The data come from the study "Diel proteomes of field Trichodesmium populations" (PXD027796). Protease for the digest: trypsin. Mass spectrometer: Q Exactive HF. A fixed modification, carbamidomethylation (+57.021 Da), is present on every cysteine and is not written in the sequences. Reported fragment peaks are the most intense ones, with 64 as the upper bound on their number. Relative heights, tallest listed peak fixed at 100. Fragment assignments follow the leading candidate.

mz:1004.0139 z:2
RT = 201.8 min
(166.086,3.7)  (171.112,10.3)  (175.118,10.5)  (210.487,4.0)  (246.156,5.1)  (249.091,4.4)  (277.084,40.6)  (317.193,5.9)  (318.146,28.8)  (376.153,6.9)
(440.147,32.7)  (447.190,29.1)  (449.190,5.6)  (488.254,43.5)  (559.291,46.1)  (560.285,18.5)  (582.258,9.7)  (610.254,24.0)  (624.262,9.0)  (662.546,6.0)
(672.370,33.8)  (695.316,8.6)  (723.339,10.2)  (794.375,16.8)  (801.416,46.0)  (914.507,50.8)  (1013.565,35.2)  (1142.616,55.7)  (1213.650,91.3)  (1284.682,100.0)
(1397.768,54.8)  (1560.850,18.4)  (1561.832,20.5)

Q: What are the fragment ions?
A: 175.118 -> y1, 246.156 -> y2, 317.193 -> y3, 488.254 -> y5, 559.291 -> y6, 672.370 -> y7, 801.416 -> y8, 914.507 -> y9, 1013.565 -> y10, 1142.616 -> y11, 1213.650 -> y12, 1284.682 -> y13, 1397.768 -> y14, 1560.850 -> y15, 171.112 -> b2, 318.146 -> b3, 447.190 -> b4, 610.254 -> b5, 723.339 -> b6, 794.375 -> b7, 582.258 -> a5, 249.091 -> internal M(+15.99)E-CO, 277.084 -> internal M(+15.99)E, 376.153 -> internal VM(+15.99)E, 440.147 -> internal M(+15.99)EY

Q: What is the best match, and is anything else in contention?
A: AVM(+15.99)EYLAAEVLELAGNAAR
Conf.: 0.99
Runners-up: nothing close

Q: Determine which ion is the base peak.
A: m/z 1284.682 is due to y13, that is, the last 13 residues (AAEVLELAGNAAR), charge 1+.

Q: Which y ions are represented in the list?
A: y1, y2, y3, y5, y6, y7, y8, y9, y10, y11, y12, y13, y14 and y15.